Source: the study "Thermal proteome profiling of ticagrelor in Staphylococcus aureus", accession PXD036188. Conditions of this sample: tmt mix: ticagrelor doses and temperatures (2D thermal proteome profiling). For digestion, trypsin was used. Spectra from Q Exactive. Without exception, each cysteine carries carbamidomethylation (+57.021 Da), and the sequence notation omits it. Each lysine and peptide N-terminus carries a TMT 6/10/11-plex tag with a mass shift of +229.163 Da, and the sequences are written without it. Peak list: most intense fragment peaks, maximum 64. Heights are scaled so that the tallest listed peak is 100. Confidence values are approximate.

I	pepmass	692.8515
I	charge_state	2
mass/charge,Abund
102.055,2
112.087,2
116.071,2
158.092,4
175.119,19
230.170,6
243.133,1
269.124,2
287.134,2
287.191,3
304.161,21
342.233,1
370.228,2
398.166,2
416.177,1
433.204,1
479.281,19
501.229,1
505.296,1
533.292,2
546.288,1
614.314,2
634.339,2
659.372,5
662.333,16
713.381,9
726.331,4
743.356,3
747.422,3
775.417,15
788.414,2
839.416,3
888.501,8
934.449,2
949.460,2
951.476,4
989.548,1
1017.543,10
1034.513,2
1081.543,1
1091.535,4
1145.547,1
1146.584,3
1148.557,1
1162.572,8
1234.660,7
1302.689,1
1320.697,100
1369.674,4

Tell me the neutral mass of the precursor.
Subtract 1.00728 from the m/z and multiply the result by 2: 1383.688 Da.

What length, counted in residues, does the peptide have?
9 residues.

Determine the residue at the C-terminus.
That is arginine (R).

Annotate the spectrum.
175.119,y1 +R
304.161,y2 +E
433.204,y3 +E
546.288,y4 +I
659.372,y5 +I
788.414,y6 +E
951.476,y7 +Y
287.191,b1 +G
726.331,b4 +M[+15.9949]YE
839.416,b5 +I
1081.543,b7 +IE
158.092,y1-NH3
287.134,y2-NH3
416.177,y3-NH3
934.449,y7-NH3
1034.513,y8-CH4SO
370.228,b2-CH4SO
533.292,b3-CH4SO
662.333,b4-CH4SO
775.417,b5-CH4SO
888.501,b6-CH4SO
1017.543,b7-CH4SO
1146.584,b8-CH4SO
102.055,imm(E)
112.087,imm(R-NH3)
230.170,intact tag

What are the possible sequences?
- GM[+15.9949]YEIIEER | confident

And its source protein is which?
RQC P-site tRNA stabilizing factor (rqcP, A0A2I7Y882), residues 74 to 82; number of other genes with the same peptide: 1.

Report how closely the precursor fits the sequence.
The error is -1.6 ppm relative to the theoretical m/z of 692.8526.

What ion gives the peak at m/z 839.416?
The peak at m/z 839.416 belongs to b5, i.e. the first 5 residues (GMYEI), charge 1+.